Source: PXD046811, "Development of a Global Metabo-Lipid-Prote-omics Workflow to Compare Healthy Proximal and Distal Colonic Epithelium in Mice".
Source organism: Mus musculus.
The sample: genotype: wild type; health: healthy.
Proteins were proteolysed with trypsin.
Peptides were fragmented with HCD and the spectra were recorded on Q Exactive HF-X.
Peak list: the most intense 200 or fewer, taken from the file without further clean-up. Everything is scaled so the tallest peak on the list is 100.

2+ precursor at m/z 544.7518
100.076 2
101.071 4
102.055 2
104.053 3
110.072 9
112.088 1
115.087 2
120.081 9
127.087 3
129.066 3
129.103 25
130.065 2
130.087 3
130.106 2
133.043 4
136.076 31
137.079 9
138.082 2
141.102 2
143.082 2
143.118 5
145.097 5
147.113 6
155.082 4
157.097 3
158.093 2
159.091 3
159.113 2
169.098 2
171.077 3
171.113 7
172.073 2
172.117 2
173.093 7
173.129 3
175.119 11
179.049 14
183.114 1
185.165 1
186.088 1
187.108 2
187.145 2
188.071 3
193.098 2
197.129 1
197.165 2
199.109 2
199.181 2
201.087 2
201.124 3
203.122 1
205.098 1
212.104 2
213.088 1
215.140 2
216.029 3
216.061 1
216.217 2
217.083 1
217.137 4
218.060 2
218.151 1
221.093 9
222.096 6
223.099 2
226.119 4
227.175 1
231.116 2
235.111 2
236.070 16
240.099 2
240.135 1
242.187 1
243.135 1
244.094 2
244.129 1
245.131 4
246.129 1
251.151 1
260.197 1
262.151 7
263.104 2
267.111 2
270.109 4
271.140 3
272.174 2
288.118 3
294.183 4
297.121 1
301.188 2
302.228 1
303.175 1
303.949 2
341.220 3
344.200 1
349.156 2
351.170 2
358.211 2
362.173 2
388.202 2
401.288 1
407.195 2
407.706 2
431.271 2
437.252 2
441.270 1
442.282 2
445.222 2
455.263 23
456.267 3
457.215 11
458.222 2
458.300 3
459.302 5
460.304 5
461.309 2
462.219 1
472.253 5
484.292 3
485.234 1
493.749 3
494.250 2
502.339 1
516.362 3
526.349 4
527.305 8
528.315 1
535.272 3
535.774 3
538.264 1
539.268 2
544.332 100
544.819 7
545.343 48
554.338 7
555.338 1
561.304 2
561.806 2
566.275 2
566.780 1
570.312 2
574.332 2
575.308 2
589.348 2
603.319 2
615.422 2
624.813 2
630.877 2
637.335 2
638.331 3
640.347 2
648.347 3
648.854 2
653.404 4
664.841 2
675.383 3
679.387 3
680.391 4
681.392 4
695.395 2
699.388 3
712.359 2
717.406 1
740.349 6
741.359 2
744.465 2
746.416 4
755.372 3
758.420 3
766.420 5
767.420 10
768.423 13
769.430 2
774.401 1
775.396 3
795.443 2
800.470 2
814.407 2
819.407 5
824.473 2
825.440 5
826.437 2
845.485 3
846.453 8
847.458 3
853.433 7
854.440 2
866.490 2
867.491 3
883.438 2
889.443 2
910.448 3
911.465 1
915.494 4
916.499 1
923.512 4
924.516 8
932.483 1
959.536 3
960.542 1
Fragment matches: 179.049 -> y1 | 236.070 -> y2 | 349.156 -> y3 | 457.215 -> b4 | 740.349 -> b6 | 853.433 -> b7 | 910.448 -> b8 | 218.060 -> y2-H2O | 825.440 -> a7 | 112.088 -> imm R-NH3 | 133.043 -> imm C(cam) | 159.091 -> imm W | 458.222 -> b4 isotope | 826.437 -> a7 isotope | 854.440 -> b7 isotope
Best candidate: NRADPWLGC(+57.02)
Confidence in the match: 90%
Molecular formula: C46H69N15O14S
Theoretical neutral mass: 1087.4869 Da
Matched intensity: 10%
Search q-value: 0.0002
Source protein: Small ribosomal subunit protein bS21m (Mrps21, P58059)
Location: 79-87
Protein's organism: Mus musculus
Residues the ladder does not order: N1-D4, P5-W6
Probably co-isolated: ATDFVVPGPGK (2+), giving 147.113 -> y1 | 173.093 -> b2 | 288.118 -> b3 | 301.188 -> y3 | 358.211 -> y4 | 455.263 -> y5 | 653.404 -> y7 | 800.470 -> y8 | 915.494 -> y9